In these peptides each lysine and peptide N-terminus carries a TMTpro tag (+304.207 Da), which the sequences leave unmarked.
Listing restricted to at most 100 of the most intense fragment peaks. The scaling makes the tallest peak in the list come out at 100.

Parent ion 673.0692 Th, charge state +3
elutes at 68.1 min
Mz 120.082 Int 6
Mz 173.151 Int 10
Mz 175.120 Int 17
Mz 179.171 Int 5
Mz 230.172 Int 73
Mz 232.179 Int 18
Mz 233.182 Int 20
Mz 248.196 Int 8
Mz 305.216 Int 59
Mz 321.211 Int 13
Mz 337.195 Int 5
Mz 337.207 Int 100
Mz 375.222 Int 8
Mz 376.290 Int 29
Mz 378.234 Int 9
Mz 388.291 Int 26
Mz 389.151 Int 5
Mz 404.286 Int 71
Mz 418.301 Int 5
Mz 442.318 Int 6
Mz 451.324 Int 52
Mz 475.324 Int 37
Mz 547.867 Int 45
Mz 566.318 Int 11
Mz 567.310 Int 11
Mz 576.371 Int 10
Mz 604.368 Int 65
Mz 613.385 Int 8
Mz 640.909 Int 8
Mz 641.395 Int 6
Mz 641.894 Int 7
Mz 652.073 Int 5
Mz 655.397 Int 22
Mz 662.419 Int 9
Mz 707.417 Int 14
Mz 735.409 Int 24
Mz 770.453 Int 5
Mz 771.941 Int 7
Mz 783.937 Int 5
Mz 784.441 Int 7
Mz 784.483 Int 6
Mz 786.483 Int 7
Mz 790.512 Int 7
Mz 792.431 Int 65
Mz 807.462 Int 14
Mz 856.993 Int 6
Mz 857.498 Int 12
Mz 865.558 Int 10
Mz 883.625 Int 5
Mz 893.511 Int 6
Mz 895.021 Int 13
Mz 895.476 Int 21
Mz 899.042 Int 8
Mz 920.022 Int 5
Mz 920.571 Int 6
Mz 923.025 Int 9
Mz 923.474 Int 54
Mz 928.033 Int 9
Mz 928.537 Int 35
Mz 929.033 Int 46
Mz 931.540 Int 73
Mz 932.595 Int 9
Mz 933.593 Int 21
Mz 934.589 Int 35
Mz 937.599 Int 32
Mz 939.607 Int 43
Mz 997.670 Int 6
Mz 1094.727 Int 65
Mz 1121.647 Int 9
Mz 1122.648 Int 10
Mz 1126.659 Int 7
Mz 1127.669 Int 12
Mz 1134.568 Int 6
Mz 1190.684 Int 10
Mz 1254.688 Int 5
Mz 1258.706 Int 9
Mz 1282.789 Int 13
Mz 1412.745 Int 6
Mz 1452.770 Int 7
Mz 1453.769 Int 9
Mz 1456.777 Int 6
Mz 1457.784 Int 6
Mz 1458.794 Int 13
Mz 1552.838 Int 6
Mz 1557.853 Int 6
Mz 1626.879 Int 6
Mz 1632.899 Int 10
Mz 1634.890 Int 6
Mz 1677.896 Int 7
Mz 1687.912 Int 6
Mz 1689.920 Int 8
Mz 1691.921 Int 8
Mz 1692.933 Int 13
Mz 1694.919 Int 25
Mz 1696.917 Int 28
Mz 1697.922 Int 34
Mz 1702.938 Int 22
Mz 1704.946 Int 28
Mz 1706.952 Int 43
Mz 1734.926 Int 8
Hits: {"VAEMGMPNKK": "high, 99%"}
Mods: only the fixed ones
Molecular formula: C70[13C]21H156N16[15N]6O23S2
Matched intensity: 37%
Cleavages seen: 9 of 9
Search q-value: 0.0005
Protein: Centriolar coiled-coil protein of 110 kDa (Ccp110, Q7TSH4)
Position in protein: 919-928
Taxon: Mus musculus
Measured neutral mass: 2016.186 Da
Peak labels:
intact tag: 305.216
a1: 376.290
AEMG internal: 389.151
b1: 404.286
y2++: 442.318
y1: 451.324
b2: 475.324
y4++: 547.867
a3: 576.371
b3: 604.368
y5++: 613.385
y6++: 641.894
y7++: 707.417
b4: 735.409
y8++: 771.941
b9++: 783.937
b9++ iso1: 784.441
b5: 792.431
y9++: 807.462
y2: 883.625
a6: 895.476
b6: 923.474
y3: 997.670
y4: 1094.727
b8: 1134.568
y6: 1282.789

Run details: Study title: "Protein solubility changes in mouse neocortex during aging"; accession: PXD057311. The material is from Mus musculus. Recorded for this sample: run type: fraction series; material: neocortex; fraction: basic pH fraction 20. Digestion: trypsin. Fragmentation by HCD; spectra measured on Orbitrap Exploris 480.